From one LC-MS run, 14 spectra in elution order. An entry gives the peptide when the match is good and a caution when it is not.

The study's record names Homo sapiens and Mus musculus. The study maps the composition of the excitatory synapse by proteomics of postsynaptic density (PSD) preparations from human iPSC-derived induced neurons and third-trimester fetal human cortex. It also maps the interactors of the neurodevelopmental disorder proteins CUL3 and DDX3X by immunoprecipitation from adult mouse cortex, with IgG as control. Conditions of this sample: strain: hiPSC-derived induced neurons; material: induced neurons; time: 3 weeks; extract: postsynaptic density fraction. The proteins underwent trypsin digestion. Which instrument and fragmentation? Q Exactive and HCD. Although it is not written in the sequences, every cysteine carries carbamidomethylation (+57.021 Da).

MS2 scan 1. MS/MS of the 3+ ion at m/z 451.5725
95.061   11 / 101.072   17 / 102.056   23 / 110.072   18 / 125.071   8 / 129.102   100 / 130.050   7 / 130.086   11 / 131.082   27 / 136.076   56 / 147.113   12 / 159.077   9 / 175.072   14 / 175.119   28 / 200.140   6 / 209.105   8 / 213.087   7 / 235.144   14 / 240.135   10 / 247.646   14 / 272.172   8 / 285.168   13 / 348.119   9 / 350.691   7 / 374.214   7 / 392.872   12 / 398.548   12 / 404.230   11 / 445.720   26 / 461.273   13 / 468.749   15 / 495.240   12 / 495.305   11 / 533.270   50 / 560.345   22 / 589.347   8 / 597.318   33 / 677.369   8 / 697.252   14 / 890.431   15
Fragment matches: 175.119: y1 +R, 247.646: y3²⁺ +YR, 404.230: y6²⁺ +IAE, 468.749: y7²⁺ +E, 533.270: y8²⁺ +E, 597.318: y9²⁺ +K, 398.548: y9³⁺, 159.077: b2 +SA, 131.082: a2, 102.056: immonium E, 136.076: immonium Y
Proposed sequence: SAKEEIAEYRR picked at isotope +1 - 0.90
Mods: none
Backbone bonds with an ion: 6 of 10
Measured neutral mass: 1351.696 Da (M+1 peak)
Residues whose order the peaks leave open: S1-A2, I6-E8, Y9-R10

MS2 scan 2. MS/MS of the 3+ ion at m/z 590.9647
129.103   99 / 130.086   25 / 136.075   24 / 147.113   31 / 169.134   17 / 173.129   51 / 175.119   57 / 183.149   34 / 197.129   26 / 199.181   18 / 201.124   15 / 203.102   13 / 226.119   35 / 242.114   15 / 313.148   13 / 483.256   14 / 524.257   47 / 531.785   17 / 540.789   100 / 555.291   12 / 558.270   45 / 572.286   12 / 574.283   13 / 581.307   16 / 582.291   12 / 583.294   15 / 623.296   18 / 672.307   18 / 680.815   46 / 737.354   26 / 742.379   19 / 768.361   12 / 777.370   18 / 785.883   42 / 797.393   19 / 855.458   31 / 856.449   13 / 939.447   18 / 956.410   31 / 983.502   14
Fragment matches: 175.119: y1 +R, 623.296: y10²⁺, 680.815: y11²⁺ +D, 737.354: y12²⁺ +L, 785.883: y13²⁺ +P, 524.257: y13³⁺, 201.124: b2 +SI, 672.307: y11-NH3²⁺, 777.370: y13-NH3²⁺, 173.129: a2
Proposed sequence: SIPLDEGEDEAQRRR - 0.90
Mods: none
Error: +3.7 ppm
Backbone bonds with an ion: 5 of 14
Measured neutral mass: 1769.872 Da
Residues whose order the peaks leave open: S1-I2, E6-R14

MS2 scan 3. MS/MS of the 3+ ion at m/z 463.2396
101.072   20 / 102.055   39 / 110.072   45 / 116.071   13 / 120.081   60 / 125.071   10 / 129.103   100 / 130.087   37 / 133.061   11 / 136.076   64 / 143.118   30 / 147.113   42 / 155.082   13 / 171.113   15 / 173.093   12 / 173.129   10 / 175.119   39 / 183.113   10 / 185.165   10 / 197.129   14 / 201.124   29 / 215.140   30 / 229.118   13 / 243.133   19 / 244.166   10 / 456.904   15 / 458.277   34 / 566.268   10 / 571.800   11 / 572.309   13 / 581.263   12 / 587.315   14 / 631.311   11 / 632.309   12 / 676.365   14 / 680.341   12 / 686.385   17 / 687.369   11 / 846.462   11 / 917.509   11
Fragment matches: 175.119: y1 +R, 632.309: y5
Proposed sequence: KSPGADVTCSLPR - 0.60 or anything else - 0.40
Measured neutral mass: 1386.697 Da

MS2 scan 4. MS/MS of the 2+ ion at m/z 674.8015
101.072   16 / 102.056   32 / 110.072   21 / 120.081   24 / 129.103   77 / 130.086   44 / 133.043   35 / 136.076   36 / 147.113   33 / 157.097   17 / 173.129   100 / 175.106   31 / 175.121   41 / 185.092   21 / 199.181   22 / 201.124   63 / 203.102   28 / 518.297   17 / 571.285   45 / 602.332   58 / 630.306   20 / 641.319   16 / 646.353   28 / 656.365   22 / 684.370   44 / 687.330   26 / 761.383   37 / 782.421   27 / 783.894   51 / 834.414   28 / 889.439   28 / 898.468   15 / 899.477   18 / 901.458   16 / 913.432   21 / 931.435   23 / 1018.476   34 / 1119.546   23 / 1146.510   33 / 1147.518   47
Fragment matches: 147.113: y1 +K, 602.332: y5, 1146.510: y10, 203.102: b2 +TT, 129.103: y1-H2O, 130.086: y1-NH3, 185.092: b2-H2O, 175.106: a2, 102.056: immonium E
Proposed sequence: TTGEENDPATWK - 0.90
Mods: none
Error: -4.3 ppm
Backbone bonds with an ion: 3 of 11
Measured neutral mass: 1347.588 Da
Residues whose order the peaks leave open: G3-D7, P8-W11
Probable second peptide in the scan: SLEEQDQETLR (2+), giving 175.121: y1, 201.124: b2, 518.297: y4, 646.353: y5, 761.383: y6, 889.439: y7, 1018.476: y8, 1147.518: y9

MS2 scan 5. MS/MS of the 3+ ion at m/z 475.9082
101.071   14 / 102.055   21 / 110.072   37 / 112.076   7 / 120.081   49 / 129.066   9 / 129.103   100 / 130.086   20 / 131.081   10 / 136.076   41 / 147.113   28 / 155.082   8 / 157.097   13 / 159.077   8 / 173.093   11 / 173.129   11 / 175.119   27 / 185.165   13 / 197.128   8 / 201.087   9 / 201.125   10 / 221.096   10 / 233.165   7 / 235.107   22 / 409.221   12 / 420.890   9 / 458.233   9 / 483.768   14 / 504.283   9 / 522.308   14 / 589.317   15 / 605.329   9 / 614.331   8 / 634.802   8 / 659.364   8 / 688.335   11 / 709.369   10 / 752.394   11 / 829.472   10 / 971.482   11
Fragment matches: 175.119: y1 +R, 409.221: y3 +SF, 522.308: y4 +L, 659.364: y5 +H, 829.472: y7 +GL, 483.768: y8²⁺ +H, 589.317: y10²⁺ +PN, 221.096: a2, 110.072: immonium H, 120.081: immonium F
Proposed sequence: M(ox)TPNHGLHLSFR - 0.99
Mods: oxidation on M1
Error: +3.1 ppm
Backbone bonds with an ion: 7 of 11
Measured neutral mass: 1424.703 Da
Residues whose order the peaks leave open: M1-T2, P3-N4, G6-L7, S10-F11

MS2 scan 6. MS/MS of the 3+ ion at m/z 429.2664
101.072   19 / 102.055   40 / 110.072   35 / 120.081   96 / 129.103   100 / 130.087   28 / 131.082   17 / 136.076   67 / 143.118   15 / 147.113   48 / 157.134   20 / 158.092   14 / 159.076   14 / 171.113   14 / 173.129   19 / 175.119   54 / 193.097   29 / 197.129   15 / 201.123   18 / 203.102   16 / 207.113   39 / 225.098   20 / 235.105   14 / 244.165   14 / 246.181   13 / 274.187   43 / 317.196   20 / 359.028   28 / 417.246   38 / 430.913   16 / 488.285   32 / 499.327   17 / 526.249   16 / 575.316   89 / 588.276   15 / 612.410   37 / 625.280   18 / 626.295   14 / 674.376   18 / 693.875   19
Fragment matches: 147.113: y1 +K, 246.181: y2 +V, 417.246: y4 +GN, 488.285: y5 +A, 575.316: y6 +S, 674.376: y7 +V, 499.327: b5, 612.410: b6 +L, 129.103: y1-H2O, 130.087: y1-NH3, 157.134: a2
Proposed sequence: ALKSVLVSAGNVK - 0.99
Mods: none
Error: +0.6 ppm
Backbone bonds with an ion: 7 of 12
Measured neutral mass: 1284.777 Da
Residues whose order the peaks leave open: A1-V5, G10-N11

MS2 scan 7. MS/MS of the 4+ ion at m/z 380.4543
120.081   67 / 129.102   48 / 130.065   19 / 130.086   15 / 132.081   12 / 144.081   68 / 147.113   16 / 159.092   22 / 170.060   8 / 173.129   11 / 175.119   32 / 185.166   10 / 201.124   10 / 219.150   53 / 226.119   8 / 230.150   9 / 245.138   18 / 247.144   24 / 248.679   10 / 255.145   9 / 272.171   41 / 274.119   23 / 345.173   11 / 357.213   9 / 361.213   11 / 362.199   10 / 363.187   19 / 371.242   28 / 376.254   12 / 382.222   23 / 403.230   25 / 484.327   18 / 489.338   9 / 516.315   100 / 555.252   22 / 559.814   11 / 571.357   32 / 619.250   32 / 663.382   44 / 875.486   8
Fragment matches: 147.113: y1 +K, 376.254: y3 +TK, 489.338: y4 +I, 875.486: y7 +AWE, 559.814: y9²⁺ +DK, 129.102: y1-H2O, 130.086: y1-NH3, 159.092: immonium W
Proposed sequence: VDWDKAWEITKK - 0.90
Mods: none
Error: +0.2 ppm
Backbone bonds with an ion: 5 of 11
Measured neutral mass: 1517.788 Da
Residues whose order the peaks leave open: V1-W3, D4-K5, A6-E8, T10-K11

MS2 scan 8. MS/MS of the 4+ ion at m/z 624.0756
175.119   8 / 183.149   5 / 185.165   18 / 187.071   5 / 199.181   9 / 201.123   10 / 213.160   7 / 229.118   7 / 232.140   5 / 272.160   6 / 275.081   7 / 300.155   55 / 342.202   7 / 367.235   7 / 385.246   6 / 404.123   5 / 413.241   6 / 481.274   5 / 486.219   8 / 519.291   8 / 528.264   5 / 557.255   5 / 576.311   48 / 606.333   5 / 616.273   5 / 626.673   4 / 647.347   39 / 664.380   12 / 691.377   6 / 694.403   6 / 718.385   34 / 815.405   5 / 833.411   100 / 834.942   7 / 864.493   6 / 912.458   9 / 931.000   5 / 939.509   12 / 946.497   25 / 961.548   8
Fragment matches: 691.377: y12²⁺, 939.509: y17²⁺, 626.673: y17³⁺, 213.160: b2 +LV, 616.273: b5 +NCE, 647.347: y11-NH3²⁺, 931.000: y17-NH3²⁺, 185.165: a2
Proposed sequence: LVNCEPIGTQASKLEEQIAQHK - 0.60 or anything else - 0.40
Measured neutral mass: 2492.273 Da
Probable second peptide in the scan: LIDRNDNAPSIGFVSVR (3+), giving 175.119: y1, 342.202: b3, 664.380: y6, 864.493: y8, 912.458: b8, 961.548: y9

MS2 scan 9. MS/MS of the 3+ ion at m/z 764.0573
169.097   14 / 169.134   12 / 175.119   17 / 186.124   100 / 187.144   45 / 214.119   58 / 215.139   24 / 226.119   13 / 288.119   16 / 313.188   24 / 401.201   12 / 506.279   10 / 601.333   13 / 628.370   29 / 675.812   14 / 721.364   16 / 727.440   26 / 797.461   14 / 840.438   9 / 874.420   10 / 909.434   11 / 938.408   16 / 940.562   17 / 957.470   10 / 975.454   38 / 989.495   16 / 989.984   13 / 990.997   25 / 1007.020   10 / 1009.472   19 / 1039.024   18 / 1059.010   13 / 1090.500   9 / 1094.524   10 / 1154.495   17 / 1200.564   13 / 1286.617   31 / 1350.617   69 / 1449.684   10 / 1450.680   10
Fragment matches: 175.119: y1 +R, 506.279: y4 +ALM(ox), 721.364: y6 +SQ, 1154.495: y10, 1350.617: y12 +PV, 675.812: y12²⁺, 1449.684: y13 +V, 989.495: y18²⁺, 1039.024: y19²⁺ +V, 214.119: b2 +NV, 313.188: b3 +V, 874.420: y8-CH4SO, 1090.500: y10-CH4SO, 1286.617: y12-CH4SO, 1007.020: y19-CH4SO²⁺, 186.124: a2, 288.119: internal SEA, 401.201: internal SEAL, 1450.680: y13 M+1
Proposed sequence: NVVSEALKVPVSEGCSQALM(ox)R - 0.90
Mods: oxidation on M20
Error: +1.9 ppm
Backbone bonds with an ion: 8 of 20
Organism: Homo sapiens
Measured neutral mass: 2289.150 Da
Residues whose order the peaks leave open: N1-V2, S4-K8, P10-V11, S12-C15, S16-Q17, A18-M20

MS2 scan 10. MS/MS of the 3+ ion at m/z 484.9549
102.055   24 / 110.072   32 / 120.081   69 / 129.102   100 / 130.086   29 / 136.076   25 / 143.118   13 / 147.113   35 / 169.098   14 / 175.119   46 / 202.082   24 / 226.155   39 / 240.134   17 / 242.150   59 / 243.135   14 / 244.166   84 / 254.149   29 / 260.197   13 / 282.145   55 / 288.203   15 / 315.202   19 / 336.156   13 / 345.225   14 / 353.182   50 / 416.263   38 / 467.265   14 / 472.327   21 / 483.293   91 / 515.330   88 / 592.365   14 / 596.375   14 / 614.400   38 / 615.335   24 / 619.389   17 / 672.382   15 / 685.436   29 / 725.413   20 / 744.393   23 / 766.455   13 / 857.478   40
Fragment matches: 147.113: y1 +K, 244.166: y2 +P, 315.202: y3 +A, 483.293: y5 +PA, 242.150: y5²⁺, 596.375: y6 +L, 725.413: y7 +E, 857.478: b7, 129.102: y1-H2O, 130.086: y1-NH3, 226.155: y2-H2O, 240.134: internal PAA, 744.393: internal PKFEIE, 102.055: immonium E, 120.081: immonium F
Proposed sequence: LPKFEIELPAAPK - 0.99
Mods: none
Error: +2.8 ppm
Backbone bonds with an ion: 6 of 12
Measured neutral mass: 1451.843 Da
Residues whose order the peaks leave open: L1-I6, P9-A10

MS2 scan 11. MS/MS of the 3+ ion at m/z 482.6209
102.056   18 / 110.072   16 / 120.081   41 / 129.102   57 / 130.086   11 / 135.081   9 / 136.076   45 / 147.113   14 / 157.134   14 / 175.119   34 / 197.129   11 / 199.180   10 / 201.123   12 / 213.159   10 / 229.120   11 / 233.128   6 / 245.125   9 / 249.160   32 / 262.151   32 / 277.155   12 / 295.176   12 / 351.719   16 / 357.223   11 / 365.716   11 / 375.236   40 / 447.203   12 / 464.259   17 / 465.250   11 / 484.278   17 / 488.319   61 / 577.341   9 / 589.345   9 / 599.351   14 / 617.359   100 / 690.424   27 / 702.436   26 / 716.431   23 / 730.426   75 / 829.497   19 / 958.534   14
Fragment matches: 175.119: y1 +R, 262.151: y2 +S, 375.236: y3 +L, 488.319: y4 +L, 617.359: y5 +E, 716.431: y6 +V, 201.123: b2 +LS, 357.223: b3 +R, 730.426: b6 +PYL, 365.716: b6²⁺, 829.497: b7 +V, 958.534: b8 +E, 245.125: y2-NH3, 599.351: y5-H2O, 213.159: internal LV, 229.120: internal VE, 249.160: internal YL-CO, 277.155: internal YL, 102.056: immonium E, 136.076: immonium Y
Proposed sequence: LSRPYLVELLSR - 0.99
Mods: none
Error: +0.5 ppm
Backbone bonds with an ion: 8 of 11
Organism: Homo sapiens
Measured neutral mass: 1444.841 Da
Residues whose order the peaks leave open: L1-S2, P4-L6

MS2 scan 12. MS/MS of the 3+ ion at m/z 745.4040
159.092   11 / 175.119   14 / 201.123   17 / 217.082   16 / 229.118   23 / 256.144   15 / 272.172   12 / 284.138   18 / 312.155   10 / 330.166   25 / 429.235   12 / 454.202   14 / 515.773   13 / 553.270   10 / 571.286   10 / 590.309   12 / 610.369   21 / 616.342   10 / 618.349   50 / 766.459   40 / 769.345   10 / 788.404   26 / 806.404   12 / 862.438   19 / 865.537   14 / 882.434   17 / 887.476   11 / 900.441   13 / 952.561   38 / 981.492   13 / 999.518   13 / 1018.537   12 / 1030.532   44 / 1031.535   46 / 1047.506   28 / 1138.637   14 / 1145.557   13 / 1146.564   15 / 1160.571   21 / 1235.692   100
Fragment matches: 610.369: y6, 766.459: y8 +GV, 865.537: y9 +V, 952.561: y10 +S, 1138.637: y11 +W, 1235.692: y12 +P, 618.349: y12²⁺, 571.286: b8, 900.441: b11 +SEL, 999.518: b12 +V, 201.123: y2-NH3, 454.202: b7-H2O, 553.270: b8-H2O, 769.345: b10-H2O, 882.434: b11-H2O, 981.492: b12-H2O, 217.082: internal SE, 256.144: internal PW-CO, 284.138: internal PW, 312.155: internal SEL-H2O, 330.166: internal SEL, 429.235: internal VSEL, 159.092: immonium W
Proposed sequence: AGGTGGAVSELVPWSVGVGHVVAK - 0.90
Mods: none
Error: +2.1 ppm
Backbone bonds with an ion: 8 of 23
Organism: Homo sapiens
Measured neutral mass: 2233.190 Da
Residues whose order the peaks leave open: A1-V8, S9-L11, G17-V18, G19-K24

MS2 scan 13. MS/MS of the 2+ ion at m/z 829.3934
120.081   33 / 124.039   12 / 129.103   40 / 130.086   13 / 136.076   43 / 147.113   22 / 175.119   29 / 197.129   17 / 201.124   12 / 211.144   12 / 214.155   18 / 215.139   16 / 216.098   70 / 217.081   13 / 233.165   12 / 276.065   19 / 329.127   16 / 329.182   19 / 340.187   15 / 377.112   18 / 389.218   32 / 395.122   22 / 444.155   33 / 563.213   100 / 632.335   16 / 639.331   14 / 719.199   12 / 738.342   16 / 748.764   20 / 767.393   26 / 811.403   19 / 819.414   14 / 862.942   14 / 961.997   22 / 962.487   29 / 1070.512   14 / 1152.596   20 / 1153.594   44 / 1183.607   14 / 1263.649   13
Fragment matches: 395.122: y3 +CDT, 563.213: y5 +PA, 216.098: b2 +SQ, 329.182: b3 +L, 1263.649: b12, 217.081: y2-H2O, 377.112: y3-H2O, 329.127: internal PAC, 340.187: internal PLE, 444.155: internal PACD, 639.331: internal PLEGLE
Proposed sequence: SQLPLEGLEQPACDT - 0.90
Mods: only the fixed ones
Error: +3.5 ppm
Backbone bonds with an ion: 4 of 14
Organism: Homo sapiens
Measured neutral mass: 1656.772 Da
Residues whose order the peaks leave open: S1-Q2, P4-Q10, P11-A12, C13-T15

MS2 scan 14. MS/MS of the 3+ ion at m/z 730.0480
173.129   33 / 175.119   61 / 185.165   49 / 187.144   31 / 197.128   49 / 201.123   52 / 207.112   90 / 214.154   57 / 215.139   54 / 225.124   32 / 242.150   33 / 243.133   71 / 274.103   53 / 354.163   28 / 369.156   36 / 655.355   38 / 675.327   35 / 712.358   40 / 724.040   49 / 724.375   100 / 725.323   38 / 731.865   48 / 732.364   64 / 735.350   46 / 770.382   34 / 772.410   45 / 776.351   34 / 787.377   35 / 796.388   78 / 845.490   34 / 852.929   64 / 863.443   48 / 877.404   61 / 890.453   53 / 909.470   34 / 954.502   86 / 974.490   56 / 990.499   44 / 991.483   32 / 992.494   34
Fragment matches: 175.119: y1 +R, 735.350: y6, 863.443: y7 +K, 992.494: y8 +E, 675.327: y11²⁺ +EDL, 731.865: y12²⁺ +L, 796.388: y13²⁺ +E, 852.929: y14²⁺ +L, 909.470: y15²⁺ +I, 242.150: b2 +QI, 787.377: y13-H2O²⁺, 225.124: b2-NH3, 354.163: b3-NH3, 214.154: a2, 724.040: prec-H2O³⁺, 724.375: prec-NH3³⁺, 173.129: internal SL-CO, 201.123: internal SL, 215.139: internal IE-CO, 243.133: internal IE, 732.364: y12²⁺ M+1
Proposed sequence: QIEILELEDLEKECSLAR - 0.99
Mods: only the fixed ones
Error: +5.9 ppm
Backbone bonds with an ion: 10 of 17
Organism: Homo sapiens
Measured neutral mass: 2187.122 Da
Residues whose order the peaks leave open: Q1-I2, E8-L10, E13-A17